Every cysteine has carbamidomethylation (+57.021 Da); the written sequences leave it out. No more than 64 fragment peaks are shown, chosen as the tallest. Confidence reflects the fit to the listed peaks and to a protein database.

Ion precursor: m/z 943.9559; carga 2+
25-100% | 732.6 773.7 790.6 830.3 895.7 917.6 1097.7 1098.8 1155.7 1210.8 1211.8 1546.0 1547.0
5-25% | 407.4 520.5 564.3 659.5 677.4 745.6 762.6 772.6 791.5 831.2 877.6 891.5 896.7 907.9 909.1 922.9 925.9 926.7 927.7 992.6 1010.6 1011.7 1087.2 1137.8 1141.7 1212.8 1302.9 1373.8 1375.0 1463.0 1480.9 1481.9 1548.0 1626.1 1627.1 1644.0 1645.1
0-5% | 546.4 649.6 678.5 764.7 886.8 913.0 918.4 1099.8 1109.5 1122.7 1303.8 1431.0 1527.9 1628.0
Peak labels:
  1097.7 y9
  830.3 y14 2+
  1210.8 y10
  732.6 y6
  1546.0 y13
  1098.8 y9 isotope
  1547.0 y13 isotope
  1211.8 y10 isotope
  1155.7 b10
  790.6 b7
  773.7 y13 2+
  895.7 y7
  1373.8 y11
  1644.0 b14
  677.4 b6
  1645.1 b14 isotope
  1480.9 b13
  1010.6 y8
  1375.0 y11 isotope
  407.4 y3
  659.5 b6-H2O
  896.7 y7 isotope
  1481.9 b13 isotope
  992.6 b9
  791.5 b7 isotope
  772.6 b7-H2O
  1463.0 b13-H2O
  762.6 a7
  1011.7 y8 isotope
  520.5 y4
  1137.8 b10-H2O
  678.5 b6 isotope
  886.8 y15 2+
  1527.9 y13-H2O
  649.6 a6
  764.7 y13-H2O 2+
  1431.0 y12
Candidate: DLIN[Deamidated]GYISDYPDLYPK
Confidence: very likely
Modified residues: deamidation on N4; Molecular formula: C88H127N17O29; Calculated monoisotopic mass: 1885.8986 Da; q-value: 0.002; Precursor neutral mass: 1885.897 Da; Residues whose order the peaks leave open: P11-D12, P15-K16

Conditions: Organisms in this study: Mycoplasmoides genitalium G37 and Mycoplasma mycoides subsp. capri str. GM12. Sample details: strain: JCVI-Syn3A; material: membrane-enriched cell fraction; genotype: synthetic minimal genome; medium: SP4 medium with 3 mg/mL maltose; time: stationary phase; extract: trypsin/Lys-C digest, C18 cleanup. The enzyme used for digestion was trypsin. Source instrument: LTQ Orbitrap Velos Pro. Fragment m/z values are accurate only to about 0.5.